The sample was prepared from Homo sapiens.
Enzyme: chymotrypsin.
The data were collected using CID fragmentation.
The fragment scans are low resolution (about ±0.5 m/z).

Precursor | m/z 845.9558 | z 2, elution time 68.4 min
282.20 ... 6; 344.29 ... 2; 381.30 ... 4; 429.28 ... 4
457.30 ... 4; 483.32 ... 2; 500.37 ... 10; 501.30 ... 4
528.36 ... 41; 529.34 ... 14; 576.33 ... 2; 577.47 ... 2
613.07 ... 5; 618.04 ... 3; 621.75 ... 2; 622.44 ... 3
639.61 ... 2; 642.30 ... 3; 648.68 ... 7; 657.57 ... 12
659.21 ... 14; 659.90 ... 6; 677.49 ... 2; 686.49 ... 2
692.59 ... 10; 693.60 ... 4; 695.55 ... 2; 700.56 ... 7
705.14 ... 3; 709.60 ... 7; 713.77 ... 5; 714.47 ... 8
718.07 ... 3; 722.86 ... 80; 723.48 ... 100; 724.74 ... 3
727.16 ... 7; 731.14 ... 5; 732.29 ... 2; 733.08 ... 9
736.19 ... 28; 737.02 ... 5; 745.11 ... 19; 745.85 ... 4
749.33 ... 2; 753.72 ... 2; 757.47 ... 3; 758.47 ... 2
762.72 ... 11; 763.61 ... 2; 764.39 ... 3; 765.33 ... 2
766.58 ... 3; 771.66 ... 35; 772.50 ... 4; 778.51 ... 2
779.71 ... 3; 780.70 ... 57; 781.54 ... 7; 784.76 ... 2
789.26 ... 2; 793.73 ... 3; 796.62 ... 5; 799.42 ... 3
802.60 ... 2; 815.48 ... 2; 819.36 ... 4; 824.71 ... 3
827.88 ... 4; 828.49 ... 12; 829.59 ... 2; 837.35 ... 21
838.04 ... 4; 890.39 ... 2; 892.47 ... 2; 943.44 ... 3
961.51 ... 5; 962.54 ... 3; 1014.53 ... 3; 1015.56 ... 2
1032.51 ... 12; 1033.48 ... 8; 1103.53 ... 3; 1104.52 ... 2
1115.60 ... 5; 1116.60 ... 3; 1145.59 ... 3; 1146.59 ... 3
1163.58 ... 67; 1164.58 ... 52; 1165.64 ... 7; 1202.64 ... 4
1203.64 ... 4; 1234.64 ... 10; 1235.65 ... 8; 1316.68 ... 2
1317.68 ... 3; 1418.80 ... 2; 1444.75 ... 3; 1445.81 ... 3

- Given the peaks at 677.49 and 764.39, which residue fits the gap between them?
  The difference is 86.90, which corresponds to serine (S), residue mass 87.03.

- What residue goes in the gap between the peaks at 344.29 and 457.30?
  Subtraction gives 113.01, which matches the residue mass of leucine or isoleucine (L/I) (113.08).

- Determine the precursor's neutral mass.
  Multiplying (m/z − 1.00728) by 2 gives a neutral mass of 1689.897 Da.

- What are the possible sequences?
  #1 VFPLAPSSKSTSGGTAAL, probability 99%

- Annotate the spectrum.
  344.29	b3
429.28	a4
457.30	b4
500.37	a5
528.36	b5
529.34	b5 M+1
576.33	y7
659.21	y8-H2O or b14²⁺
677.49	y8
722.86	y16²⁺
745.11	b16²⁺
764.39	y9
780.70	b17²⁺
799.42	b8
961.51	y11-H2O
1014.53	b10
1115.60	b11
1116.60	b11 M+1
1145.59	y13-H2O
1163.58	y13
1164.58	y13 M+1
1202.64	b12
1203.64	b12 M+1
1234.64	y14
1235.65	y14 M+1
1316.68	b14
1444.75	y16
1445.81	y16 M+1

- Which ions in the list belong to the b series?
  b3, b4, b5, b8, b10, b11, b12, b14, b16 and b17.